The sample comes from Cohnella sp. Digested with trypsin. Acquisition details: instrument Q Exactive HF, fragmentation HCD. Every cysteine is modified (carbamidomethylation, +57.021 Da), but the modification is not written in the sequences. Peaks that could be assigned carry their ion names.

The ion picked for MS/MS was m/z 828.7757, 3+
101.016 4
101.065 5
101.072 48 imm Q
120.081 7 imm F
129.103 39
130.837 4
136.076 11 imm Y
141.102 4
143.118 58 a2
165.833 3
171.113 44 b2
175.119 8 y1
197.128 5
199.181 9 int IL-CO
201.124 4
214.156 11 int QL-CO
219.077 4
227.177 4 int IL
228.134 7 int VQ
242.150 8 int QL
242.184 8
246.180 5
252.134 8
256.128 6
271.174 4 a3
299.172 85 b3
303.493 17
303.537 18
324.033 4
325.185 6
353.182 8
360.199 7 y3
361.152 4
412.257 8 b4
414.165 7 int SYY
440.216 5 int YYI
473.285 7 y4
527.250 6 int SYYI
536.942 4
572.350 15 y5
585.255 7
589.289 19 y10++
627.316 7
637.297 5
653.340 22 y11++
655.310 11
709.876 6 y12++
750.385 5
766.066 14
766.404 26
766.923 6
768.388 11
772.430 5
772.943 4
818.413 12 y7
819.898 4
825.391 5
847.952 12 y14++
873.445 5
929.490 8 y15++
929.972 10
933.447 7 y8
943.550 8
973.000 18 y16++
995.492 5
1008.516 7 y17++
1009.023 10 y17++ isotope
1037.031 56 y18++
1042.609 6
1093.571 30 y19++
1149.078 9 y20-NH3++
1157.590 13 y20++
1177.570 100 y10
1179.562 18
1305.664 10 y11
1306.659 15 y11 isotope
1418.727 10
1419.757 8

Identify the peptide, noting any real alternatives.
AVQLGASYYILKPFDMDVLANR [near certain, 99%]

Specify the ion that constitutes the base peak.
The identity of the m/z 1177.570 peak is y10: the last 10 residues (PFDMDVLANR), charge 1+.

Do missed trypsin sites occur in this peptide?
No missed sites.